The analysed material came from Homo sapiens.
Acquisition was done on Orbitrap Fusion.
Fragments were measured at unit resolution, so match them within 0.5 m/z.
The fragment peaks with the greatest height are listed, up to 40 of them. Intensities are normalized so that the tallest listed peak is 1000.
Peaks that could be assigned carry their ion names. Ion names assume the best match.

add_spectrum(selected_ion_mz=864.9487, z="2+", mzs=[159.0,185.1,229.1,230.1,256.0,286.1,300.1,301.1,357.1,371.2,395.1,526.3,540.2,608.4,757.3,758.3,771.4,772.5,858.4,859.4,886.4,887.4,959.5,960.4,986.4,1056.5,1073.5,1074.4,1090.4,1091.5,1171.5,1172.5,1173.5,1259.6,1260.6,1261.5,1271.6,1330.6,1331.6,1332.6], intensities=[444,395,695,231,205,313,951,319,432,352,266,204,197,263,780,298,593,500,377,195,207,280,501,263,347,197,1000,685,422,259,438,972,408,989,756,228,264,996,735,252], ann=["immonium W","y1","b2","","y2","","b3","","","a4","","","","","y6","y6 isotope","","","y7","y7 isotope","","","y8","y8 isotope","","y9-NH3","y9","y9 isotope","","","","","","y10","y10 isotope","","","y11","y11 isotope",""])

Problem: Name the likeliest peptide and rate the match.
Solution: IDAVAWNTTPYQLAR[Label:13C(6)15N(4)] (very high, 99%)

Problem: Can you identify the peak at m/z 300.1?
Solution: The peak at m/z 300.1 belongs to b3, i.e. the first 3 residues (IDA), charge 1+.